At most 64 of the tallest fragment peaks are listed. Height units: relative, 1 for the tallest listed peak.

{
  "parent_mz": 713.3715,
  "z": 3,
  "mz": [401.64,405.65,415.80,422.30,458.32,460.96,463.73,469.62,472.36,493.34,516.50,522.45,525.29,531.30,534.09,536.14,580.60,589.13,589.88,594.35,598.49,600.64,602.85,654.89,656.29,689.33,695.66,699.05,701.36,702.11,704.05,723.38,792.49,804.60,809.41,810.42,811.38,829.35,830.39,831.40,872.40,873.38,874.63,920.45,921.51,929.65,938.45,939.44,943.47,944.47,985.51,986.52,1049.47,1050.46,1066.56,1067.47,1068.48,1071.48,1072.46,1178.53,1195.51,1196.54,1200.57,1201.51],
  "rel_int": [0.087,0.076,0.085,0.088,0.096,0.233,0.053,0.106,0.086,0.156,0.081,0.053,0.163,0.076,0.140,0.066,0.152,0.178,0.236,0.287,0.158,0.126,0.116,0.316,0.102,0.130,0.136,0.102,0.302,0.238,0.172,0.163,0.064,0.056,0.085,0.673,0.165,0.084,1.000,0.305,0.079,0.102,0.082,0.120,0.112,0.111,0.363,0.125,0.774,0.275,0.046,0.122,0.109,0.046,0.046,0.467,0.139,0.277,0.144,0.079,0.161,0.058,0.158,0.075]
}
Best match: NR[Label:13C(6)15N(4)]YSWLLQEQSETATK[Label:13C(6)15N(2)]R[Label:13C(6)15N(4)] (confidence 0.99)
Mods: a heavy SILAC label on R2, a heavy SILAC label on K16 and a heavy SILAC label on R17 | Elemental formula: C73[13C]18H144N18[15N]10O30 | Calculated mass: 2137.0911 Da | Error: +0.8 ppm | Matched intensity: 67% | Bond coverage: 11 of 16 | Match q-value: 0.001 | Neutral mass: 2137.093 Da
Peak labels: y_7++ at 405.65, b_6++ at 415.80, y_3 at 422.30, b_7++ at 472.36, y_4 at 493.34, b_4 at 531.30, b_8++ at 536.14, y_5 at 594.35, y_10++ at 598.49, y_11++ at 654.89, a_5 at 689.33, y_6 at 723.38, y_7-H2O at 792.49, y_13++ at 804.60, y_7 at 810.42, y_7 M+1 at 811.38, b_6 at 830.39, b_6 M+1 at 831.40, y_8-H2O or y_15-H2O++ at 920.45, y_15++ at 929.65, y_8 at 938.45, y_8 M+1 at 939.44, b_7 at 943.47, b_7 M+1 at 944.47, y_9-H2O at 1049.47, y_9 at 1067.47, y_9 M+1 at 1068.48, b_8 at 1071.48, b_8 M+1 at 1072.46, y_10-NH3 at 1178.53, y_10 at 1195.51, y_10 M+1 at 1196.54, b_9 at 1200.57, b_9 M+1 at 1201.51

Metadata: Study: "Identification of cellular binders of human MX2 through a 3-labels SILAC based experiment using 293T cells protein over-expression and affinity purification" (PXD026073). Derived from Homo sapiens. The study searches for cellular proteins that bind the interferon-induced antiviral protein MX2 in human 293T cells. Tagged MX2, MX1, the MX2 R11-13A mutant, GFP or GFP fused to the MX2 amino-terminal domain, or empty vector were over-expressed in cells labelled by 3-plex SILAC, affinity purified, pooled and compared by binding protein ratios. enzyme=trypsin. Spectra from LTQ Orbitrap Velos. Fragments were measured at unit resolution, so match them within 0.5 m/z.